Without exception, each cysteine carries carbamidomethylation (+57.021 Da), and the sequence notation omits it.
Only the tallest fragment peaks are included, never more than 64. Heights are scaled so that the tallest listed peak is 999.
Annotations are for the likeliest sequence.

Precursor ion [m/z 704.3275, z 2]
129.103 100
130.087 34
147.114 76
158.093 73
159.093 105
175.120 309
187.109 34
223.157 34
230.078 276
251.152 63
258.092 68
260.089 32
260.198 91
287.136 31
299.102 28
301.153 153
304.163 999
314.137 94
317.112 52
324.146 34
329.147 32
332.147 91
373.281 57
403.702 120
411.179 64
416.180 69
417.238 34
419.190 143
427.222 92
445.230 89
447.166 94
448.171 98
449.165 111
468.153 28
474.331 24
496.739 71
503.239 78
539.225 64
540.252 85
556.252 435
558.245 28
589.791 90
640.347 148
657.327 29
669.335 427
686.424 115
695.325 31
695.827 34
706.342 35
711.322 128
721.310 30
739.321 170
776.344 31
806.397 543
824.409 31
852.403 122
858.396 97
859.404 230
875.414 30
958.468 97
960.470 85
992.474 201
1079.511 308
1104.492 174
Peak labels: 158.09 = y1-17; 159.09 = immonium W; 175.12 = y1; 187.11 = VS internal; 223.16 = HI-28 internal; 230.08 = b3; 251.15 = HI internal; 287.14 = y2-17; 301.15 = a4; 304.16 = y2; 324.15 = WH internal; 329.15 = b4; 403.70 = y6^2; 411.18 = SWH internal; 416.18 = b5; 419.19 = y3; 496.74 = y7^2; 503.24 = HIHD internal; 539.23 = y4-17; 540.25 = y8^2; 556.25 = y4; 589.79 = y9^2; 669.34 = y5; 695.33 = precursor-18^2; 695.83 = precursor-18^2 iso1; 711.32 = a7; 721.31 = b7-18; 739.32 = b7; 806.40 = y6; 824.41 = a8; 852.40 = b8; 992.47 = y7; 1079.51 = y8; 1104.49 = b10
Putative peptide: GGDVSWHIHDER (prob. 0.99)
PTMs: none
Monoisotopic mass: 1406.6327 Da
Mass error: +5.5 ppm
Bond coverage: 9 of 11
Precursor neutral mass: 1406.640 Da

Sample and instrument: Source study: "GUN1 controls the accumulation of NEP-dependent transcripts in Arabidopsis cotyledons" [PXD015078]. This sample is of Arabidopsis thaliana origin. Sample details: strain: Col-0; genotype: wild type; material: seedlings (cotyledons); treatment: lincomycin; time: 6 days after sowing; extract: soluble protein fraction. For digestion, trypsin was used. Acquisition was done on Q Exactive.